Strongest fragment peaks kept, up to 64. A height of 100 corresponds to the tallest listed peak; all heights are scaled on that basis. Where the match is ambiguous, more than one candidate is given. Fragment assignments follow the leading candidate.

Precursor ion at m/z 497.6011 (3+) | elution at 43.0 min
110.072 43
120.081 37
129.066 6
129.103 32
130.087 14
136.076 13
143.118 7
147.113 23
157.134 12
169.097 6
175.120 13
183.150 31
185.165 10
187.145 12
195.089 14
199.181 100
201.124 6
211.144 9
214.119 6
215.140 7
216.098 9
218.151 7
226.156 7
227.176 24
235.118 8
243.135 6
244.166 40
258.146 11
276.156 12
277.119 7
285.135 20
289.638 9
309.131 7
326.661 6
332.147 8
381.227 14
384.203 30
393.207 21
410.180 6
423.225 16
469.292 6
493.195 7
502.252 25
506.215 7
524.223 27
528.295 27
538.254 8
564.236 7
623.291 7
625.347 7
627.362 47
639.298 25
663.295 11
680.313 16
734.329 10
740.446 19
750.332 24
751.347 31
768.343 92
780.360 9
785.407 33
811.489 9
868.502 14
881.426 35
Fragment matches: y5 at 627.36, Imm-H at 110.07, y2 at 244.17, Imm-F at 120.08, y1-H2O at 129.10, b8 at 751.35, int VFH at 384.20, b5 at 524.22, y4 at 528.30, y1 at 147.11, y6 at 740.45, b7 at 680.31, y8 at 868.50, y1-NH3 at 130.09, b2 at 195.09, y3 at 381.23, b7-NH3 at 663.30, b8-NH3 at 734.33, y7 at 811.49, b7-NH3²⁺ at 332.15, b5-H2O at 506.22, y2-H2O at 226.16, b3 at 309.13, b6 at 623.29, b4 at 410.18
Top hit: GHNTNVGAIVFHPK (99%)
Mods: none
Molecular formula: C67H103N21O18
Matched intensity: 43%
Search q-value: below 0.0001
Protein match: U4/U6 small nuclear ribonucleoprotein Prp4 (PRPF4, O43172)
Neutral mass: 1489.781 Da
Residues whose order the peaks leave open: G1-H2

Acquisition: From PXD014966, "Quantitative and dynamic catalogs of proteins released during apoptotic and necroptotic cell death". The biological material was derived from Homo sapiens. Sample details: time: 3 h; method: label-free. The digesting enzyme was trypsin. Fragmentation method: HCD.